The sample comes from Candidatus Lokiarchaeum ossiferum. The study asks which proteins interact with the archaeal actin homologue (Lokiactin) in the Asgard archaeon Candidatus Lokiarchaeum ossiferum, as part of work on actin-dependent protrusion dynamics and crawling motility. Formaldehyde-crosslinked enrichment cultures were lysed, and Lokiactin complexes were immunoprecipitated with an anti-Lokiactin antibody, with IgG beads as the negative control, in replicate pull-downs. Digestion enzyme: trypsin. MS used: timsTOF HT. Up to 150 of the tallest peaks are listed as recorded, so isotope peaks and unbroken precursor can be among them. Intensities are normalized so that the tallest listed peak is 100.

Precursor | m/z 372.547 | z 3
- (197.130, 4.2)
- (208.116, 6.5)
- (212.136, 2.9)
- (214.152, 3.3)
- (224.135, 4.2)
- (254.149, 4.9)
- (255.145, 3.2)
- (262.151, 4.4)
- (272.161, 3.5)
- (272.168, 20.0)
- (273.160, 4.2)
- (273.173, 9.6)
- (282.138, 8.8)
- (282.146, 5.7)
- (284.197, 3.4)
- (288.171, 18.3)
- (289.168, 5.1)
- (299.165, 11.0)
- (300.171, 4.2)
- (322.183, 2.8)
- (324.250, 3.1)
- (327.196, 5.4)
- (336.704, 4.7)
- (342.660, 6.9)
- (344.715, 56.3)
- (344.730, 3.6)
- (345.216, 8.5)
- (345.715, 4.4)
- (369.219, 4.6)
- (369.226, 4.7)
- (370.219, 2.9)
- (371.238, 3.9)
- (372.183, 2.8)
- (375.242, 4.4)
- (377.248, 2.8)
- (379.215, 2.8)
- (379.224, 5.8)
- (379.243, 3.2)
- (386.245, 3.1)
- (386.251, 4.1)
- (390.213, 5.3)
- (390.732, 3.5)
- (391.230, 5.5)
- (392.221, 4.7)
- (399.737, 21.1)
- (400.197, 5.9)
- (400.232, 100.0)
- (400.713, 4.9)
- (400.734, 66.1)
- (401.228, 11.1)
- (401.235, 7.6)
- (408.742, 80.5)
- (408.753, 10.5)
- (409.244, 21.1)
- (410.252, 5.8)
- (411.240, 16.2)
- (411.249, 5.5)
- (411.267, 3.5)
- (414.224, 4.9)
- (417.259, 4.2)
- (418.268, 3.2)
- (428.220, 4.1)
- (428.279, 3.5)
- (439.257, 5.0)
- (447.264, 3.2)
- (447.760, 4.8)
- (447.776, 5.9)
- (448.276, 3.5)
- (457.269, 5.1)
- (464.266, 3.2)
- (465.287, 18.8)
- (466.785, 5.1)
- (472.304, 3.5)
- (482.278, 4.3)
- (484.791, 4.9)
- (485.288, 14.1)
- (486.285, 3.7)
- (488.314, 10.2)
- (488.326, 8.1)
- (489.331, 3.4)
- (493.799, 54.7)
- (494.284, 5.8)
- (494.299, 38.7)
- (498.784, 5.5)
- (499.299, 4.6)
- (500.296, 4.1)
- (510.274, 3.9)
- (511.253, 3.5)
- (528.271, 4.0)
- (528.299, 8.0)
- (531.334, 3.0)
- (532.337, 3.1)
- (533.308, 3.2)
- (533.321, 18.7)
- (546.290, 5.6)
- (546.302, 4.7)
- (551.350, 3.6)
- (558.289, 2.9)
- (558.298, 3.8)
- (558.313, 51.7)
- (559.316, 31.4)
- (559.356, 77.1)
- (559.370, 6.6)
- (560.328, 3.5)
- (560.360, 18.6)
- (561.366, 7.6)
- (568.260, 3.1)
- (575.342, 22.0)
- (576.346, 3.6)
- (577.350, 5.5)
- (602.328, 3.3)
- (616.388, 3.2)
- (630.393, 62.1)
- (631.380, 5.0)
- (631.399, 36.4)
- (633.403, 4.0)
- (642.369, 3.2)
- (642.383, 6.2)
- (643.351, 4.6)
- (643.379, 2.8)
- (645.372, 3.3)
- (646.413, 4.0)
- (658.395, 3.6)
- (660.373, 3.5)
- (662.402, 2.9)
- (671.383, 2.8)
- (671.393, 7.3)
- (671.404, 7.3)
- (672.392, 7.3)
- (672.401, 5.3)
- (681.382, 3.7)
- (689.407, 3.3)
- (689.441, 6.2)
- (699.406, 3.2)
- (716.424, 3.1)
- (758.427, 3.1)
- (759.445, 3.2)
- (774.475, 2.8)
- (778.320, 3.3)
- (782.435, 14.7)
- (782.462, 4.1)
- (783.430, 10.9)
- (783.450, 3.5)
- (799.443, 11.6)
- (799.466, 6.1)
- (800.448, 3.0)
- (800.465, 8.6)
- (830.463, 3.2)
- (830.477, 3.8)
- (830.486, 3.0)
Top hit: EGLQLFRPR
Confidence: 0.99
Competing matches: none close
Calculated mass: 1114.6247 Da | Intensity explained: 46% | Bond coverage: 7 of 8 | Protein match: Branched-chain-amino-acid aminotransferase (NEF87_001448, A0ABY6HNS4) | Residues: 78-86 | Protein's organism: Candidatus Lokiarchaeum | Precursor neutral mass: 1114.619 Da
Identified fragments: 255.145 -> y2-NH3, 272.161 -> a3, 272.168 -> y2, 282.146 -> b3-H2O, 288.171 -> y4^2, 344.715 -> y5^2, 345.216 -> y5^2+i, 345.715 -> y5^2+2i, 400.232 -> y6-NH3^2, 400.734 -> y6-NH3^2+i, 401.228 -> int FRP, 401.235 -> y6-NH3^2+2i, 408.742 -> y6^2, 409.244 -> y6^2+i, 411.249 -> y3-NH3, 414.224 -> b7-NH3^2, 417.259 -> int LFR, 428.220 -> b4, 428.279 -> y3, 465.287 -> y7^2, 485.288 -> y8-NH3^2, 493.799 -> y8^2, 494.299 -> y8^2+i, 558.313 -> y4-NH3, 559.316 -> y4-NH3+i, 575.342 -> y4, 576.346 -> y4+i, 671.404 -> y5-NH3, 672.401 -> y5-NH3+i, 799.466 -> y6-NH3